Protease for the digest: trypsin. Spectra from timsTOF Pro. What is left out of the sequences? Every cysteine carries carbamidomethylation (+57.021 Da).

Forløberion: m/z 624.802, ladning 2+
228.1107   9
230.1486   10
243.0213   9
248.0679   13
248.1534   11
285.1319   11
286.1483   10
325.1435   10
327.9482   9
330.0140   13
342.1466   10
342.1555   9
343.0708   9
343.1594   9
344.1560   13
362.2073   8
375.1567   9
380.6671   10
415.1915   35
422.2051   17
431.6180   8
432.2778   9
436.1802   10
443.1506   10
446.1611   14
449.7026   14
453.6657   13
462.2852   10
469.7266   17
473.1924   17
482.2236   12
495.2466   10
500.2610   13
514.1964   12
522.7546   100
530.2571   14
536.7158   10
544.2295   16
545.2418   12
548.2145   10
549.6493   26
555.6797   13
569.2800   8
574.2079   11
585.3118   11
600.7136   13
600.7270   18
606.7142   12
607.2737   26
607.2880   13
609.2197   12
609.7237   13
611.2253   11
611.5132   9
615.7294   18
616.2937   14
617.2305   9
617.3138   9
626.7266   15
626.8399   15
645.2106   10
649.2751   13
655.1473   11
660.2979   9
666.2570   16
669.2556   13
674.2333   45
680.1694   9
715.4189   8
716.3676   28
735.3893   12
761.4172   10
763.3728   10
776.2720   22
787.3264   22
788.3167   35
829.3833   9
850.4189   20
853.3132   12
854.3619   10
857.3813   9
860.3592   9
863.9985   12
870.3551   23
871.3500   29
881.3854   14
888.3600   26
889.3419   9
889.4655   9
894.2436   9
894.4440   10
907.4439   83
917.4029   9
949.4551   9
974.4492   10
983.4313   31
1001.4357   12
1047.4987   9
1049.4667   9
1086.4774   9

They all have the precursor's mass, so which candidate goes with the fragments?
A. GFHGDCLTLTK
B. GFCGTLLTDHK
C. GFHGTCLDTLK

A, which is GFHGDCLTLTK. Tally of matched b and y ions: 10 for A, 2 for B and 5 for C.

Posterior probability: 99%
Fragment assignments: 248.1534 is y2; 462.2852 is y4; 735.3893 is y6; 850.4189 is y7; 907.4439 is y8; 522.7546 is y9(2+); 342.1555 is b3; 514.1964 is b5; 674.2333 is b6; 787.3264 is b7; 888.3600 is b8; 1001.4357 is b9; 230.1486 is y2-H2O; 870.3551 is b8-H2O; 983.4313 is b9-H2O; 860.3592 is a8; 616.2937 is precursor-NH3(2+)